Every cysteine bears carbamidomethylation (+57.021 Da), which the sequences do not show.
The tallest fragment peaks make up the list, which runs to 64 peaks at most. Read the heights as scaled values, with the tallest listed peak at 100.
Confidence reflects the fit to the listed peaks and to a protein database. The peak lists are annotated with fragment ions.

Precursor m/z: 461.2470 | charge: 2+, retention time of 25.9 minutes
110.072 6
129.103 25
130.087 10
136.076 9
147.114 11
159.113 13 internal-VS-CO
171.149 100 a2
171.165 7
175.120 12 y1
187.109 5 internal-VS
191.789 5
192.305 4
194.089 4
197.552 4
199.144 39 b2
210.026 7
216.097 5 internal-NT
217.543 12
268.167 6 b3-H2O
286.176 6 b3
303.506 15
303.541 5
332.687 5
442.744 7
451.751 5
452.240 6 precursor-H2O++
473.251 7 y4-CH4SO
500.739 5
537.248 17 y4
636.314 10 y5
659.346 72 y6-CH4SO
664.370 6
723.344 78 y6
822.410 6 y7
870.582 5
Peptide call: VVSVNTM[Oxidation]R
Confidence: almost certain, 99%
Modifications: oxidation on M7
Calculated monoisotopic mass: 920.4750 Da
Mass error: +4.9 ppm
Cleavages seen: 5 of 7
From protein: Large ribosomal subunit protein uL23 (rplW, A0ABT6TC19)
Residues: 51-58
Residues whose order the peaks leave open: N5-M7

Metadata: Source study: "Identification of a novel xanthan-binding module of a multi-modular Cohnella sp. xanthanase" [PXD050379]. In terms of species, the sample is from Cohnella sp. Recorded for this sample: strain: 56 VKM B-36720; genome: JAZDQE000000000; material: culture supernatant (secretome); extract: in-gel tryptic digest. Protein digestion was performed with trypsin. Spectra were recorded on Q Exactive HF using HCD fragmentation.